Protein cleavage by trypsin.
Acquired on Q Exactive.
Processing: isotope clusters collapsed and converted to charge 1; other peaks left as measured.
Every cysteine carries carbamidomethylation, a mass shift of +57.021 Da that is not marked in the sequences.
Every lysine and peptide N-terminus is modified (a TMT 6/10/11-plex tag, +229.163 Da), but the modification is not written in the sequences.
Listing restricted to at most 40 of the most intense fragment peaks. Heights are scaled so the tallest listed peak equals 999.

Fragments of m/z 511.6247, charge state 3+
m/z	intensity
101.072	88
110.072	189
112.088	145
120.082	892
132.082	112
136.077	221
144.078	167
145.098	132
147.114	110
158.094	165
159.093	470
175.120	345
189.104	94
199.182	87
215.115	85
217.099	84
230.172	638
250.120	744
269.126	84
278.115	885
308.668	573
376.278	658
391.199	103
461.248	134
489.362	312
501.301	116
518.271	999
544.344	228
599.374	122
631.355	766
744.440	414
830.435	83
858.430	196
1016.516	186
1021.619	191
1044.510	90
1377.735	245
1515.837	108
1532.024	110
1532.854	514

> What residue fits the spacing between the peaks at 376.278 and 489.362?
Taking the difference yields 113.084, in agreement with leucine or isoleucine (L/I), residue mass 113.084.

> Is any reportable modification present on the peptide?
No modifications to list.

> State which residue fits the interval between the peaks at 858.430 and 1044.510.
Delta = 186.080; match: tryptophan (W) (residue mass 186.079).

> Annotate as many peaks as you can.
| m/z | ion |
|---|---|
| 376.278 | y1 |
| 489.362 | y2 |
| 501.301 | b2 |
| 308.668 | b3++ |
| 858.430 | b5 |
| 1044.510 | b6 |
| 830.435 | a5 |
| 1016.516 | a6 |
| 101.072 | immonium Q |
| 112.088 | immonium R-NH3 |
| 159.093 | immonium W |
| 230.172 | intact tag |

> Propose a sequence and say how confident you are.
RDDQNWLK (almost certain)

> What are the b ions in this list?
b2, b3, b5 and b6.